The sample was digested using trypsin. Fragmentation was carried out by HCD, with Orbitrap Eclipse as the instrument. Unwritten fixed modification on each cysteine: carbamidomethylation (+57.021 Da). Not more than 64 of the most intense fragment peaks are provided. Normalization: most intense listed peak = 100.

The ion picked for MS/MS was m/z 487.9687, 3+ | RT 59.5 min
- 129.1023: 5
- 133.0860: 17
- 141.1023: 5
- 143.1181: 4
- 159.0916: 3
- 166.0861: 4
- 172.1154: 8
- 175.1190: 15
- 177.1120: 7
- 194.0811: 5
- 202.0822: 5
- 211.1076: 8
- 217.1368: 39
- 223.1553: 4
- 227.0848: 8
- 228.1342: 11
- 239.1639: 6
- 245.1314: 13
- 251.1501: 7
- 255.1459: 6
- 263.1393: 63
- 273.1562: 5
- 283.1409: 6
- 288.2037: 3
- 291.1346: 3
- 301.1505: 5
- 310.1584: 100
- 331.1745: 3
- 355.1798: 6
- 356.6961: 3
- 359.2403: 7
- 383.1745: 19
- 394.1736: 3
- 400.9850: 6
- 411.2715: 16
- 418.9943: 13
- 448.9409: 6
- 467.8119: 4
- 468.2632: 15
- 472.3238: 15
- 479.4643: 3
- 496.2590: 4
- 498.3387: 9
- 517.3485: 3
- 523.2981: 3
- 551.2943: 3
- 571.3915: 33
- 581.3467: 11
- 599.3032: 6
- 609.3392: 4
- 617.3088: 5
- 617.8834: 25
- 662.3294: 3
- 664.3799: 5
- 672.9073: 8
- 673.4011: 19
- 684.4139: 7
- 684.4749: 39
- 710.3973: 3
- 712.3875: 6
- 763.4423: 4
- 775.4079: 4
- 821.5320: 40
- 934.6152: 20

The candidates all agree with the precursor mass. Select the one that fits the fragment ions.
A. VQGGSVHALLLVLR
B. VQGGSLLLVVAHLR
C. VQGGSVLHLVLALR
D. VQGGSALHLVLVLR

C fits best. Matches (b and y ions) = 7 for A, 5 for B, 13 for C and 5 for D.

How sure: very strong
What each peak is:
ion	m/z
y1	175.12
int(GGS)	202.08
b2-NH3	211.11
b2	228.13
y2	288.20
int(GGSV)	301.15
y3	359.24
y7++	411.27
y8++	467.81
y4	472.32
y9++	517.35
y5	571.39
y12++	617.88
y13-H2O++	672.91
y13-NH3++	673.40
y6	684.47
y7	821.53
y8	934.62